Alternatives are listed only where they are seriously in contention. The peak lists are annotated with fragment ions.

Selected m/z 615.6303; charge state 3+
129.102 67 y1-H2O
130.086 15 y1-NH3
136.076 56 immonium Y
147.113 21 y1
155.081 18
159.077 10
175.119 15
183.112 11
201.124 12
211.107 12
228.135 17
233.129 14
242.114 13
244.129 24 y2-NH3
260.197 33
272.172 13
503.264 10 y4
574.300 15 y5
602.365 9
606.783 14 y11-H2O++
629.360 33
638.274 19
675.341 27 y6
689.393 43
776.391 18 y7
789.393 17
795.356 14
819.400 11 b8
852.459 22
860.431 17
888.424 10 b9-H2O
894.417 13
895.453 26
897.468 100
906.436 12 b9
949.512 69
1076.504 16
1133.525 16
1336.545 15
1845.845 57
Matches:
1) KTGQAEGFSYTTANQNK | 90%
PTMs: none
Formula: C78H121N23O29
Calculated mass: 1843.8701 Da
Share of listed intensity explained: 31%
Bonds covered: 7 of 16
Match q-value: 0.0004
Precursor neutral mass: 1843.869 Da

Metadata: Source species: Nematostella vectensis. The protease used was trypsin. MS instrument: Q Exactive. Peaks come from MaxQuant's processed lists, in which most multiply charged fragments are given as 1+.